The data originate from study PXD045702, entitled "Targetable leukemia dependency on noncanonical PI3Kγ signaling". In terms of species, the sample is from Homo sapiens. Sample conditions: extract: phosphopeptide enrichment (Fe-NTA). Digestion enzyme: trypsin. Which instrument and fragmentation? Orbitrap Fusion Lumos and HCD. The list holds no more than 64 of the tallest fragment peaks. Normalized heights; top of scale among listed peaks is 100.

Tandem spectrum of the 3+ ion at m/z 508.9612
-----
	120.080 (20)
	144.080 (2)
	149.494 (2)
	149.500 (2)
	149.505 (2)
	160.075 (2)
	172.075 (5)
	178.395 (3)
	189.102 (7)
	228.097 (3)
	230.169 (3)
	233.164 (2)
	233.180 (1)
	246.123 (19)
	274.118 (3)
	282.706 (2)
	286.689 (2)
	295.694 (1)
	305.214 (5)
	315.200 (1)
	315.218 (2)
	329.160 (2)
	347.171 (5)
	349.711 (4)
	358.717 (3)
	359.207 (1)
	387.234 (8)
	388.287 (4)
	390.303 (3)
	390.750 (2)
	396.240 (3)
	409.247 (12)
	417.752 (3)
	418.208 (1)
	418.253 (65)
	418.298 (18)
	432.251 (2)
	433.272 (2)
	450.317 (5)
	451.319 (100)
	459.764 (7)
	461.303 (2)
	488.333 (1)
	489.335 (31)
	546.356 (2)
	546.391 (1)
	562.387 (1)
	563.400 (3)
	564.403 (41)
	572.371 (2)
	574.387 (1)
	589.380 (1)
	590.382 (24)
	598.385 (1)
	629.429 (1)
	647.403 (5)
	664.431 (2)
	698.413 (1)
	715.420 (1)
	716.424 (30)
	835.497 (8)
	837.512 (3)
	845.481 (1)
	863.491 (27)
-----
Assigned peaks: immonium F (120.08), y2++ (282.71), cleaved tag (305.21), a1+ (390.30), y4-H3PO4++ (390.75), b1+ (418.30), y1+ (451.32), b2+ (489.34), y2-H2O+ (546.39), a3+ (562.39), y2+ (564.40), b3-H2O+ (572.37), b3+ (590.38), b4+ (647.40), b5-H3PO4+ (716.42), y5-H3PO4+ (837.51), b6-H3PO4+ (863.49)
Best match: [TMTpro]-IATGS[Phospho]FLK[TMTpro] [99%]
Modifications: a TMTpro tag on the N-terminus, phosphorylation on S5 and a TMTpro tag on K8; Calculated mass: 1523.8610 Da; Precursor mass error: +0.5 ppm; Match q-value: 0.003